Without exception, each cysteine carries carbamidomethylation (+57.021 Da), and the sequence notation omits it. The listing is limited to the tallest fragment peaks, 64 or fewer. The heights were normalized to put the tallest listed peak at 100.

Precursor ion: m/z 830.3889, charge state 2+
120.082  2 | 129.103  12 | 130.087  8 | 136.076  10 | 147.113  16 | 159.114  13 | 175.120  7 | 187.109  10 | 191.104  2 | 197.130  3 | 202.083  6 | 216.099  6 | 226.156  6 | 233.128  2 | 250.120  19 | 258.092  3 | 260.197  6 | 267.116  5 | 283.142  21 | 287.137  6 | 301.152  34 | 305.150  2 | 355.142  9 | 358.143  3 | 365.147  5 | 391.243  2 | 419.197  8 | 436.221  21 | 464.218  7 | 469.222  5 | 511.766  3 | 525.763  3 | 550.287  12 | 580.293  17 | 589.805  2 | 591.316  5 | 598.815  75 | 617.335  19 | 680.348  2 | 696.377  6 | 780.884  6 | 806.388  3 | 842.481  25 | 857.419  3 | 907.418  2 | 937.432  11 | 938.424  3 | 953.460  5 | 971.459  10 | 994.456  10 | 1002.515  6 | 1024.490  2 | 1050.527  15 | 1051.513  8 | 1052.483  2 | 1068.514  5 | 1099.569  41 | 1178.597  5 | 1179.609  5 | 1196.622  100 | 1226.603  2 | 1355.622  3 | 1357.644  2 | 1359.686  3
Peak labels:
120.08,Imm-F
159.11,a2
187.11,b2
191.10,y2
287.14,y3-H2O
305.15,y3
525.76,b10-H2O(2+)
591.32,b6
857.42,b8
953.46,b9-H2O
971.46,b9
1068.51,b10
1226.60,b12
1355.62,b13
Interpretation: SVGTFVHENPSAENTA
How sure: strong, 90%
Share of listed intensity explained: 11%; Neutral mass: 1658.763 Da; Residues whose order the peaks leave open: S1-V2, G3-V6, H7-E8, S11-A12, T15-A16

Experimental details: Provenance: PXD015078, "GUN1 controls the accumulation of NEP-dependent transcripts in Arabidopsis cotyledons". Derived from Arabidopsis thaliana. The peptides result from digestion with trypsin. The spectra were recorded on Q Exactive.